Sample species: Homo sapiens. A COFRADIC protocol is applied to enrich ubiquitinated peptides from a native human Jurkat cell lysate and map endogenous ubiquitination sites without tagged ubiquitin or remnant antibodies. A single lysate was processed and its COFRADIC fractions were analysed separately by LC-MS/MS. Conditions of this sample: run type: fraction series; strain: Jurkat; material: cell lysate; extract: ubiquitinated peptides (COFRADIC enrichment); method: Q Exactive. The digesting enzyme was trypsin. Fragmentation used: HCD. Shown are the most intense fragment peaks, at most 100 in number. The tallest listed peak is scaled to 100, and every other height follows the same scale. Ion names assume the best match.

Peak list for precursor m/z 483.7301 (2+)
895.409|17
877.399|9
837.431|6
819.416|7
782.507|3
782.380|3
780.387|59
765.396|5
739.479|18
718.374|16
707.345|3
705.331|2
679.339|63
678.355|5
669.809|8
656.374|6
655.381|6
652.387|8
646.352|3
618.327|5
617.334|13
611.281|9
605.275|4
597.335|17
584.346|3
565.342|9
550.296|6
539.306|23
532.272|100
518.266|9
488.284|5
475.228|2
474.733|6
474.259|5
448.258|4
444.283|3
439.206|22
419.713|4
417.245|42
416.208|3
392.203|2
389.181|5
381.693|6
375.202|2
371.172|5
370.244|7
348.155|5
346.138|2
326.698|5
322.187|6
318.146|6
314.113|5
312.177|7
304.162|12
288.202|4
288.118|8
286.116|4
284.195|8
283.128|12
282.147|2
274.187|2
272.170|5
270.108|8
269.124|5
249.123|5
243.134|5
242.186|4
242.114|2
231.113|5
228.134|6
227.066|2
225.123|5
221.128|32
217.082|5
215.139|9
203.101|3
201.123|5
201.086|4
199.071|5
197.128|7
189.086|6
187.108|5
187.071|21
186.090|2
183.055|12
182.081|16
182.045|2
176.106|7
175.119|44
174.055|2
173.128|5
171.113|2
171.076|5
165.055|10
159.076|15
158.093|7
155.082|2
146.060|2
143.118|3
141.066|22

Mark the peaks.
y1-NH3: 158.093
a2: 159.076
y1: 175.119
b2: 187.071
int. DT-CO: 189.086
int. DT-H2O: 199.071
int. LQ[+0.9840]-CO: 215.139
int. DT: 217.082
int. TF-CO: 221.128
int. TF-H2O: 231.113
int. LQ[+0.9840]: 243.134
int. TF: 249.123
b3-H2O: 270.108
b3: 288.118
y2: 304.162
y6-H2O^2: 381.693
y3: 417.245
y7-H2O^2: 439.206
y4: 532.272
y5: 679.339
y6: 780.387
y7-H2O: 877.399
y7: 895.409

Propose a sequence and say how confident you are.
ADTFDLQ[+0.9840]R (firm, 99%)

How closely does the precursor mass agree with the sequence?
The calculated m/z comes out at 483.7300, for an error of +0.2 ppm.

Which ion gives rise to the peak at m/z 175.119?
m/z 175.119 is identified as y1, representing the last residue (R), charge 1+.

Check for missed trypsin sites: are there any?
Count: 0.

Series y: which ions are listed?
y1, y2, y3, y4, y5, y6 and y7.